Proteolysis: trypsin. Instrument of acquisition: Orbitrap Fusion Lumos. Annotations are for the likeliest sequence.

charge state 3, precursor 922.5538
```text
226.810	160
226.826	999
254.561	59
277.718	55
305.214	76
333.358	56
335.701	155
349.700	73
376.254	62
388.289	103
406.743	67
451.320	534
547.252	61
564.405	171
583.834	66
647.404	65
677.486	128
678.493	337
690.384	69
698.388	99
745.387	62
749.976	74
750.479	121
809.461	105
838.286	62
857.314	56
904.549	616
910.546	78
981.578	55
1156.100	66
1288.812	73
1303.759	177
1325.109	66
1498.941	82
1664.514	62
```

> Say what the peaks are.
m/z 305.214: tag ion
m/z 349.700: b4++
m/z 376.254: b1
m/z 451.320: y1
m/z 583.834: b9++
m/z 698.388: b4
m/z 749.976: y7++
m/z 750.479: y7++ 13C
m/z 910.546: b6
m/z 981.578: b7
m/z 1288.812: y5
m/z 1498.941: y7

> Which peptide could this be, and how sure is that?
[TMTpro]-AQGHIVAGQTPLYEIK[TMTpro]K[TMTpro]
Match confidence: high

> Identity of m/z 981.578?
m/z 981.578 corresponds to b7, i.e. the first 7 residues (AQGHIVA), charge 1+.

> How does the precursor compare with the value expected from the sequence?
Taking 922.5546 as the calculated m/z, the error equals -0.9 ppm.